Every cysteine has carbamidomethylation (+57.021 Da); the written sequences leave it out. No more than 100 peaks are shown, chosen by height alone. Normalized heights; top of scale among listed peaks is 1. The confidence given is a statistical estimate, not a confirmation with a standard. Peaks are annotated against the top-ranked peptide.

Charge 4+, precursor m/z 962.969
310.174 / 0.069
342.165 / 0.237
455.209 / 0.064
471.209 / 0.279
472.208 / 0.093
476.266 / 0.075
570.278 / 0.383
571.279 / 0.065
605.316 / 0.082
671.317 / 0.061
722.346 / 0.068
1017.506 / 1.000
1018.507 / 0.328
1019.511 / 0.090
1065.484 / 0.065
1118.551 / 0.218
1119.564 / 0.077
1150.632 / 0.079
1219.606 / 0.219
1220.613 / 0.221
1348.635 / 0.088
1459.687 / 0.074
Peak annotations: y4 = 476.266; y5 = 605.316; y9 = 1017.506; y10 = 1118.551; y11 = 1219.606; y12 = 1348.635; b3 = 342.165; b4 = 471.209; b5 = 570.278; b6 = 671.317; y13-NH3 = 1459.687; b4 iso1 = 472.208; b5 iso1 = 571.279; y9 iso1 = 1018.507; y9 iso2 = 1019.511; y11 iso1 = 1220.613
Proposed peptide: (ac)-ALDEVTSSQPPPPPPPPPPTQEAQETTPSLDEELSK, 0.40
Measured neutral mass: 3847.847 Da

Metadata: The sample material stems from Mus musculus. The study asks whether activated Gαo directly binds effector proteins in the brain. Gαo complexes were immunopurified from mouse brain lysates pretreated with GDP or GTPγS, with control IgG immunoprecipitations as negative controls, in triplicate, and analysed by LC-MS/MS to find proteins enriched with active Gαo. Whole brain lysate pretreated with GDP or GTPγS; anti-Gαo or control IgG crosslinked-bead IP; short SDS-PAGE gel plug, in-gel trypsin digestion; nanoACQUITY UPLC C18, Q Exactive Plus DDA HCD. Proteins were proteolysed with trypsin. Measurements were performed with Q Exactive Plus as the instrument.